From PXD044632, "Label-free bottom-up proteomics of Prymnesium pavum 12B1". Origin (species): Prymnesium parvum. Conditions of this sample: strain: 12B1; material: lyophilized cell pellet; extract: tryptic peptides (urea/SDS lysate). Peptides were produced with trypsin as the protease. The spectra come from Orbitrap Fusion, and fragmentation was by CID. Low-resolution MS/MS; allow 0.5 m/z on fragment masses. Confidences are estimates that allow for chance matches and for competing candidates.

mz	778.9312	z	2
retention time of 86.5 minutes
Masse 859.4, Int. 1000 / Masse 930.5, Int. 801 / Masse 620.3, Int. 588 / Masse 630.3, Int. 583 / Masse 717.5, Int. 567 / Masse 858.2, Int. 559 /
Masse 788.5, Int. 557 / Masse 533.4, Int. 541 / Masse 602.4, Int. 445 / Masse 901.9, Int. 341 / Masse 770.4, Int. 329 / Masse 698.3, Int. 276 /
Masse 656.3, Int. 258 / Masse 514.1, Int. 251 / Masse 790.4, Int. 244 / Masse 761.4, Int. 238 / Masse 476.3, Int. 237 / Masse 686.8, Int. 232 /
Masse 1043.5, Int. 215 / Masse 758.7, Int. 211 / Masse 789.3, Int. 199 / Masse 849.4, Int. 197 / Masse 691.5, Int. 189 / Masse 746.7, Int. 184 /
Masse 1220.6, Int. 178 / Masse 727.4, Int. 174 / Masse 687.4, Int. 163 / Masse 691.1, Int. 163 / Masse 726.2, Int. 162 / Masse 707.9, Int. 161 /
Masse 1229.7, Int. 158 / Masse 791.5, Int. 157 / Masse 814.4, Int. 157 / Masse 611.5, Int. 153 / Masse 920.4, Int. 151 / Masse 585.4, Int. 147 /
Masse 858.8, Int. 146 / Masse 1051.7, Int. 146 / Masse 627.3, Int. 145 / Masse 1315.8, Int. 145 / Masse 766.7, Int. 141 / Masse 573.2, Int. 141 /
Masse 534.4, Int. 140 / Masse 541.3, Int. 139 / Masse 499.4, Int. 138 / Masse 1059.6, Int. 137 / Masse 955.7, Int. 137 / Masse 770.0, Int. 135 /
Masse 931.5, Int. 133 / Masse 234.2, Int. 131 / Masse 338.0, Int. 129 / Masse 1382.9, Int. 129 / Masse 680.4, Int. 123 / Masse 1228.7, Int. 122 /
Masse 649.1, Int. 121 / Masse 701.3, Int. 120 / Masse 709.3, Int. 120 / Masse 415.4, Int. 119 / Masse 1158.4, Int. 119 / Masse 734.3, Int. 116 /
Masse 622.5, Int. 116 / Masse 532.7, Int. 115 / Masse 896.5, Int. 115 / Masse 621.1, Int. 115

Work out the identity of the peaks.
ion	m/z
y5	602.4
y6	717.5
y7	788.5
y8	859.4
y9	930.5
y10	1043.5
y12²⁺	630.3
y13²⁺	686.8
b5	514.1
b6	627.3
b7	698.3
b7-H2O	680.4
precursor-H2O²⁺	770.0
y7 M+1	789.3
y9 M+1	931.5

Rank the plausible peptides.
1. LAITDLAAADIEGKR, probability 0.99